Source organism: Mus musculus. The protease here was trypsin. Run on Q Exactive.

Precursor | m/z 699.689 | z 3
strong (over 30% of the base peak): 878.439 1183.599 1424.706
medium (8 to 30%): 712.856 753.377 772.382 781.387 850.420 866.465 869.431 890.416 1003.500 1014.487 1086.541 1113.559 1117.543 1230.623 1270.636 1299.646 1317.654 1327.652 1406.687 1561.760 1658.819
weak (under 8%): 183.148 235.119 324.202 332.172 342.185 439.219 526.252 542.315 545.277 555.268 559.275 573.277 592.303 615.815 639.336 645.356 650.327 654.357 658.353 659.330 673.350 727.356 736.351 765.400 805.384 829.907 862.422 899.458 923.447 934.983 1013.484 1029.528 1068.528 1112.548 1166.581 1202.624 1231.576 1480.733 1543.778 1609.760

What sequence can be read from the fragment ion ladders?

Precursor m/z = 699.689, charge = 3+, neutral mass = 2096.045 Da.

The y ladder begins at 19.018 (water plus a proton) and is read from the C-terminus:
y 439.219: +420.201 = a gap of unknown composition
y 526.252: +87.033 = S
y 639.336: +113.084 = L/I
y 753.377: +114.041 = N
y 866.465: +113.088 = L/I
y 1029.528: +163.063 = Y
y 1086.541: +57.013 = G
y 1183.599: +97.058 = P
y 1270.636: +87.037 = S
y 1327.652: +57.016 = G
y 1424.706: +97.054 = P
y 1561.760: +137.054 = H
Subtract the last y ion from the whole peptide (MH+): 535.29 = a gap of unknown composition

b series (read from the N-terminus; start 1.007, a proton):
b 342.185: +341.178 = a gap of unknown composition
b 673.350: +331.165 = a gap of unknown composition
b 1068.528: +395.178 = a gap of unknown composition

b 342.185 plus y 1561.760 differs from the neutral mass plus two protons by 194.11 = a mass that would fit P + P

These steps get as far as [341.178][194.11]HPGSPGYLNLS[420.201], leaving the gaps open. Each L may be isoleucine.

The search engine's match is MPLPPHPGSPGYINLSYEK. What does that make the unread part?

MPL accounts for the 341.178 gap (calc. 341.177).
PP accounts for the 194.11 gap (calc. 194.106).
YEK accounts for the 420.201 gap (calc. 420.201).
Peptide mass: 2096.040 Da (calculated).

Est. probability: 0.99
Fragment ions: 1424.71 (y13); 878.44 (y16(2+)); 1183.60 (y10); 1327.65 (y12); 753.38 (y6); 781.39 (y14(2+)); 772.38 (y14-18(2+)); 1086.54 (y9); 1270.64 (y11); 866.47 (y7); 869.43 (y16-18(2+)); 1406.69 (y13-18); 712.86 (y13(2+)); 1561.76 (y14); 526.25 (y4); 342.19 (b3); 1029.53 (y8); 592.30 (y10(2+)); 673.35 (b6); 639.34 (y5); 439.22 (y3); 934.98 (y17(2+)); 573.28 (int. PPHPGS); 1068.53 (b11); 332.17 (int. PPH); 658.35 (int. PGYINL); 736.35 (y6-17); 235.12 (int. PH); 1166.58 (y10-17); 645.36 (a6)